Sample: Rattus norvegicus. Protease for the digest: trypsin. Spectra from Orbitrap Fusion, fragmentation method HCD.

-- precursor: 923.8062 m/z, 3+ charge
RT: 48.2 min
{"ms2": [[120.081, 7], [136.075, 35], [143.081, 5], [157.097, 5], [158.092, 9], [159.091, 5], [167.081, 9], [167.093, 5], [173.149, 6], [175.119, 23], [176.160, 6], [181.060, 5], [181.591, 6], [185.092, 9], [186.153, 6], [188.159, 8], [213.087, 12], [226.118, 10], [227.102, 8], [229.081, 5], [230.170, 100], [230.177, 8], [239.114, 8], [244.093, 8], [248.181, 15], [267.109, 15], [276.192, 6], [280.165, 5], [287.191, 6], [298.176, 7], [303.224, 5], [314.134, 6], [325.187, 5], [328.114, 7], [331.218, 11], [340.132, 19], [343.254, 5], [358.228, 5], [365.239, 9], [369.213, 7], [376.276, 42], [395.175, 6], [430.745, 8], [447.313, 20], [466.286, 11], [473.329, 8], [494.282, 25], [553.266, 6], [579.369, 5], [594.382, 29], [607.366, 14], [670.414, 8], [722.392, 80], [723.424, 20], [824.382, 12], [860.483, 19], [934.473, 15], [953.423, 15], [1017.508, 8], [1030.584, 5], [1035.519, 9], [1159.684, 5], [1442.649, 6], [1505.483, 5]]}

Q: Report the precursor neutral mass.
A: With 1.00728 as the proton mass, (m/z − 1.00728) × 3 = 2768.397 Da.

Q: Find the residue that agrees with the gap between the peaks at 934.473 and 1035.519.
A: Here the gap is 101.046, a match for threonine (T) with its residue mass of 101.048.

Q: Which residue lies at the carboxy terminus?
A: K (lysine).

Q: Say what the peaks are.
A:
mz,ion
376.28,y1
447.31,y2
594.38,y3
723.42,y4
860.48,y5
430.75,y5²⁺
1030.58,y7
331.22,b1
494.28,b2
607.37,b3
722.39,b4
934.47,b6
1035.52,b7
1442.65,b10
1017.51,b7-H2O
303.22,a1
466.29,a2
579.37,a3
157.10,int. PS-CO
167.08,int. PS-H2O
185.09,int. PS
213.09,int. DP
239.11,int. HE-CO
267.11,int. HE
280.17,int. PSL-H2O
298.18,int. PSL
314.13,int. PDT
328.11,int. DPD
369.21,int. PSLA
120.08,Imm-F
136.08,Imm-Y
230.17,intact tag

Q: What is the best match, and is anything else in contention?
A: (tmt)-TYIDPDTYEDPSLAVHEFAK(tmt) (confidence 99%)